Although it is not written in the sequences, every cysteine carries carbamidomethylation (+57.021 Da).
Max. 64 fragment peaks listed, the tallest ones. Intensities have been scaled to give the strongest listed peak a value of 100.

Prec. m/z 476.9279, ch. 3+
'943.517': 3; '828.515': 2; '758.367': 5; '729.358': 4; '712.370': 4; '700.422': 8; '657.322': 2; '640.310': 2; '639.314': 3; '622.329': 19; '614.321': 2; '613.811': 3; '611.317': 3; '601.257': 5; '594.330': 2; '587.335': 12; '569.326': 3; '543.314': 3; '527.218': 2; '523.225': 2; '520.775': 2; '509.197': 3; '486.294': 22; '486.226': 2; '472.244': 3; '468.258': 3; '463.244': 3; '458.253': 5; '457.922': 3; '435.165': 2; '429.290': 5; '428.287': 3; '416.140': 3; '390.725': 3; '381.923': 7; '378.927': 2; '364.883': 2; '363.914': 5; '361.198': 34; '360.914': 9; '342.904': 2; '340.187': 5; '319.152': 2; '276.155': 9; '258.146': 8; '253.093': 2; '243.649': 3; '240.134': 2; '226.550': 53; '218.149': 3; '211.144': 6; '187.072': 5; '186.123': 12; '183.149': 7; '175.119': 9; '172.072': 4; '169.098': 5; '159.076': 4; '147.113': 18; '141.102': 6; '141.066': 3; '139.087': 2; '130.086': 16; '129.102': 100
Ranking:
#1 GKGENDKLTPLEK	0.99
PTMs: none
Elemental formula: C61H105N17O22
Calculated mass: 1427.7620 Da
Mass error: -0.1 ppm
Share of listed intensity explained: 55%
Backbone bonds with an ion: 10 of 12
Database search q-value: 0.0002
Measured neutral mass: 1427.762 Da
Peaks accounted for:
* 129.102 = y1-H2O
* 130.086 = y1-NH3
* 147.113 = y1
* 169.098 = b2-NH3
* 186.123 = b2
* 243.649 = y4 2+
* 258.146 = y2-H2O
* 276.155 = y2
* 340.187 = internal PLE
* 416.140 = internal GEND
* 457.922 = y12 3+
* 458.253 = y12 3+ M+1
* 463.244 = b9-H2O 2+
* 472.244 = b9 2+
* 486.226 = b5
* 486.294 = y4
* 520.775 = b10 2+
* 569.326 = y5-H2O
* 587.335 = y5
* 601.257 = b6
* 613.811 = y11-NH3 2+
* 622.329 = y11 2+
* 700.422 = y6
* 729.358 = b7
* 828.515 = y7

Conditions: Sampled organism(s): Fomitopsis pinicola. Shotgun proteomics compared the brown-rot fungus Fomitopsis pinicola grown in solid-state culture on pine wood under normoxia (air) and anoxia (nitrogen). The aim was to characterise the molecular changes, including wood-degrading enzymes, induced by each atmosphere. The proteins had been digested by trypsin. The instrument in this experiment was Orbitrap Exploris 480.